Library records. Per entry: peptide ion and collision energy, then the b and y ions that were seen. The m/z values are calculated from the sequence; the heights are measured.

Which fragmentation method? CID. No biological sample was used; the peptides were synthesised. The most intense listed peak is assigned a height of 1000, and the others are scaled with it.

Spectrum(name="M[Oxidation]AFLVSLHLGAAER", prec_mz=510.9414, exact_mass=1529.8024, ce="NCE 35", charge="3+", peaks=[(175.119,13,"y1"),(219.080,160,"b2"),(366.148,227,"b3"),(375.199,40,"y3"),(377.204,67,"y7++"),(433.746,67,"y8++"),(446.236,40,"y4"),(458.241,120,"b8++"),(477.262,493,"y9++"),(479.232,93,"b4"),(503.257,187,"y5"),(526.796,520,"y10++"),(578.301,67,"b5"),(578.813,13,"b11++"),(583.338,867,"y11++"),(616.341,120,"y6"),(656.872,1000,"y12++"),(692.391,200,"y13++"),(753.400,40,"y7"),(953.516,13,"y9")])

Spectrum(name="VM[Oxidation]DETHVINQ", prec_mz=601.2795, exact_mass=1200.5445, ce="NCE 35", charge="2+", peaks=[(247.111,20,"b2"),(261.119,120,"y2"),(356.193,50,"y6++"),(362.138,60,"b3"),(365.147,20,"b6++"),(374.203,40,"y3"),(414.681,30,"b7++"),(420.714,10,"y7++"),(471.223,70,"b8++"),(473.272,50,"y4"),(478.228,30,"y8++"),(491.181,50,"b4"),(528.245,190,"b9++"),(551.745,30,"y9++"),(592.228,1000,"b5"),(711.378,30,"y6"),(729.287,30,"b6"),(828.356,60,"b7"),(840.421,20,"y7"),(941.440,290,"b8"),(955.448,60,"y8"),(1055.483,80,"b9")])

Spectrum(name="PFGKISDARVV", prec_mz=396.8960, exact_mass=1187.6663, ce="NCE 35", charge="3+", peaks=[(118.086,10,"y1"),(187.132,50,"y3++"),(217.155,310,"y2"),(245.128,120,"b2"),(272.168,70,"b5++"),(280.164,20,"y5++"),(302.150,110,"b3"),(315.684,40,"b6++"),(323.680,50,"y6++"),(373.256,160,"y3"),(380.222,30,"y7++"),(430.245,100,"b4"),(444.293,410,"y4"),(472.780,660,"y9++"),(486.767,170,"b9++"),(536.301,30,"b10++"),(543.329,40,"b5"),(546.314,1000,"y10++"),(559.320,240,"y5"),(630.361,10,"b6"),(646.352,280,"y6"),(759.436,130,"y7")])

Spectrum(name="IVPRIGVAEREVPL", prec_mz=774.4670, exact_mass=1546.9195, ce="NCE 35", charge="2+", peaks=[(229.155,40,"y2"),(407.227,10,"y7++"),(466.314,60,"b4"),(541.814,10,"y10++"),(546.338,150,"b10++"),(579.398,20,"b5"),(610.859,630,"b11++"),(613.367,220,"y5"),(619.864,40,"y11++"),(636.419,20,"b6"),(660.393,240,"b12++"),(668.391,520,"y12++"),(708.920,70,"b13++"),(717.925,1000,"y13++"),(735.488,90,"b7"),(742.409,170,"y6"),(806.525,40,"b8"),(813.446,60,"y7"),(912.515,40,"y8"),(935.567,210,"b9"),(969.536,150,"y9"),(1082.620,150,"y10"),(1091.668,80,"b10"),(1319.779,70,"b12"),(1335.774,10,"y12")])

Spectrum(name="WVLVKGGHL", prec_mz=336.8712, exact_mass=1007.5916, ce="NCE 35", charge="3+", peaks=[(132.102,150,"y1"),(256.153,50,"y5++"),(269.161,30,"y2"),(286.155,110,"b2"),(305.687,80,"y6++"),(313.705,30,"b5++"),(326.182,10,"y3"),(362.229,660,"y7++"),(383.204,180,"y4"),(399.239,30,"b3"),(411.763,1000,"y8++"),(439.256,230,"b8++"),(498.307,10,"b4"),(511.299,30,"y5"),(610.367,30,"y6")])

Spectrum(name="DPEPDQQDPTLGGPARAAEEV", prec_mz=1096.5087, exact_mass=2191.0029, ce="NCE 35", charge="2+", peaks=[(342.130,20,"b3"),(439.182,20,"b4"),(554.209,30,"b5"),(674.347,40,"y6"),(682.268,30,"b6"),(810.326,110,"b7"),(819.908,30,"y16++"),(837.890,20,"b16++"),(842.437,60,"y8"),(873.408,50,"b17++"),(899.458,110,"y9"),(908.927,110,"b18++"),(925.353,310,"b8"),(925.948,1000,"y18++"),(956.480,300,"y10"),(973.448,240,"b19++"),(990.469,80,"y19++"),(1022.406,10,"b9"),(1037.969,320,"b20++"),(1038.995,130,"y20++"),(1069.564,80,"y11"),(1123.454,20,"b10"),(1170.611,20,"y12"),(1236.538,110,"b11"),(1267.664,630,"y13"),(1293.559,30,"b12"),(1350.581,30,"b13"),(1382.691,130,"y14"),(1510.750,40,"y15"),(1518.671,10,"b15"),(1638.808,80,"y16"),(1674.772,20,"b16"),(1850.888,50,"y18")])

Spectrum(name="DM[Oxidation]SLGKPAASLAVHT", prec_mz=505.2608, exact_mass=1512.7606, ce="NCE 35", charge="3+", peaks=[(257.124,40,"y2"),(263.070,260,"b2"),(270.661,20,"y5++"),(314.177,60,"y6++"),(350.102,110,"b3"),(356.193,90,"y3"),(408.700,70,"b8++"),(427.230,320,"y4"),(433.740,160,"y9++"),(444.218,50,"b9++"),(463.186,80,"b4"),(487.734,200,"b10++"),(497.788,20,"y10++"),(520.207,20,"b5"),(526.298,420,"y11++"),(540.314,100,"y5"),(544.276,60,"b11++"),(579.795,80,"b12++"),(582.840,370,"y12++"),(626.356,1000,"y13++"),(627.346,940,"y6"),(629.329,20,"b13++"),(648.302,50,"b6"),(697.858,40,"b14++"),(698.383,110,"y7"),(699.874,30,"y14++"),(769.420,20,"y8"),(816.392,20,"b8"),(866.473,90,"y9"),(887.429,30,"b9"),(974.461,20,"b10")])

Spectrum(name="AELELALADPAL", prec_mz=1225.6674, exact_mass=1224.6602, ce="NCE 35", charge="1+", peaks=[(556.298,50,"b5"),(599.340,60,"y6"),(627.335,220,"b6"),(670.377,50,"y7"),(740.419,460,"b7"),(783.461,60,"y8"),(811.456,600,"b8"),(912.504,10,"y9"),(926.483,1000,"b9"),(1023.536,70,"b10"),(1025.588,20,"y10"),(1094.573,320,"b11")])

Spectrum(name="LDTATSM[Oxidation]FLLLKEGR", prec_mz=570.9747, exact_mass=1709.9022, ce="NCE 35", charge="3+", peaks=[(229.118,60,"b2"),(232.140,10,"y2"),(330.166,20,"b3"),(358.227,20,"y6++"),(401.203,20,"b4"),(414.769,10,"y7++"),(489.278,1000,"y4"),(502.251,10,"b5"),(561.821,60,"y9++"),(605.337,130,"y10++"),(655.860,400,"y11++"),(691.379,100,"y12++"),(741.903,540,"y13++"),(799.416,90,"y14++")])

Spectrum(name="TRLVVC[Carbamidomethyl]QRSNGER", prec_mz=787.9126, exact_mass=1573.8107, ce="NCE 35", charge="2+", peaks=[(258.156,234,"b2"),(359.683,21,"y6++"),(371.240,362,"b3"),(423.712,43,"y7++"),(429.237,64,"b7++"),(470.309,64,"b4"),(475.226,43,"y4"),(503.728,149,"y8++"),(507.287,43,"b8++"),(550.803,21,"b9++"),(553.262,170,"y9++"),(562.258,64,"y5"),(569.377,298,"b5"),(602.796,426,"y10++"),(607.825,64,"b10++"),(636.336,64,"b11++"),(659.338,830,"y11++"),(700.857,234,"b12++"),(718.359,43,"y6"),(729.408,128,"b6"),(737.389,213,"y12++"),(846.418,43,"y7"),(857.466,192,"b7"),(1006.448,21,"y8"),(1013.567,43,"b8"),(1100.599,43,"b9"),(1105.517,43,"y9"),(1204.585,1000,"y10"),(1214.642,21,"b10"),(1317.669,660,"y11"),(1400.706,170,"b12")])

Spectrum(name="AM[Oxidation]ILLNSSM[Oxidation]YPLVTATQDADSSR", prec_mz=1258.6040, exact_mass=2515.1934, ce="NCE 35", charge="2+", peaks=[(445.248,20,"b4"),(464.210,30,"y4"),(535.247,80,"y5"),(558.332,30,"b5"),(650.274,100,"y6"),(672.375,30,"b6"),(759.407,20,"b7"),(778.333,60,"y7"),(835.888,10,"y15++"),(879.380,250,"y8"),(950.417,330,"y9"),(979.942,20,"y18++"),(993.474,50,"b9"),(1036.484,40,"y19++"),(1051.465,1000,"y10"),(1093.026,120,"y20++"),(1149.568,30,"y21++"),(1150.533,210,"y11"),(1156.538,170,"b10"),(1223.085,40,"y22++"),(1360.670,850,"y13"),(1366.675,60,"b12"),(1465.743,310,"b13"),(1523.734,320,"y14"),(1566.791,90,"b14"),(1637.828,40,"b15"),(1670.769,90,"y15"),(1738.875,30,"b16"),(1757.801,120,"y16"),(1844.833,160,"y17"),(1866.934,40,"b17"),(1958.876,150,"y18"),(1981.961,30,"b18")])

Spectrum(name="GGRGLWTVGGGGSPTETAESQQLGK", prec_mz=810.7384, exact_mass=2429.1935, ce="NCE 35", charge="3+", peaks=[(314.172,20,"b6++"),(317.218,70,"y3"),(328.173,20,"b4"),(330.687,10,"y6++"),(364.696,20,"b7++"),(395.209,20,"y7++"),(414.230,20,"b8++"),(430.727,10,"y8++"),(441.257,70,"b5"),(442.741,30,"b9++"),(445.277,80,"y4"),(471.251,30,"b10++"),(481.251,30,"y9++"),(499.762,50,"b11++"),(528.273,30,"b12++"),(545.772,30,"y10++"),(571.789,150,"b13++"),(573.336,100,"y5"),(596.296,40,"y11++"),(620.315,50,"b14++"),(627.336,150,"b6"),(644.823,1000,"y12++"),(660.367,330,"y6"),(670.839,70,"b15++"),(688.339,220,"y13++"),(716.849,140,"y14++"),(728.384,350,"b7"),(735.360,320,"b16++"),(745.360,150,"y15++"),(773.871,160,"y16++"),(785.884,210,"b17++"),(789.410,790,"y7"),(802.382,280,"y17++"),(821.403,40,"b18++"),(827.452,300,"b8"),(851.916,80,"y18++"),(860.447,300,"y8"),(884.474,110,"b9"),(885.924,200,"b19++"),(902.440,120,"y19++"),(929.440,170,"b20++"),(941.495,120,"b10"),(961.495,350,"y9"),(993.469,170,"b21++"),(995.479,120,"y20++"),(998.517,130,"b11"),(1052.021,70,"y21++"),(1055.538,130,"b12"),(1057.499,220,"b22++"),(1080.532,70,"y22++"),(1090.537,150,"y10"),(1114.041,480,"b23++"),(1142.570,610,"b13"),(1158.583,30,"y23++"),(1187.093,20,"y24++"),(1191.585,90,"y11"),(1239.623,10,"b14"),(1288.638,420,"y12"),(1340.671,20,"b15"),(1375.670,40,"y13"),(1432.691,10,"y14"),(1489.713,10,"y15"),(1603.756,10,"y17")])

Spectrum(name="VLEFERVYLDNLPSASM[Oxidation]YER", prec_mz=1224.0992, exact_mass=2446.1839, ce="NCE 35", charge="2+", peaks=[(915.446,133,"y15++"),(1053.502,133,"y17++"),(1149.630,67,"b9"),(1183.541,933,"y10"),(1264.657,1000,"b10"),(1491.784,67,"b12")])

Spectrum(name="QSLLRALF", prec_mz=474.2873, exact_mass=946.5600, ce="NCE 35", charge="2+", peaks=[(166.086,1000,"y1"),(216.098,185,"b2"),(279.170,185,"y2"),(329.182,185,"b3"),(335.206,37,"b6++"),(350.207,37,"y3"),(366.742,74,"y6++"),(391.748,926,"b7++"),(410.258,74,"y7++"),(442.266,296,"b4"),(506.309,222,"y4"),(619.393,259,"y5"),(669.404,74,"b6"),(732.477,815,"y6"),(782.488,556,"b7")])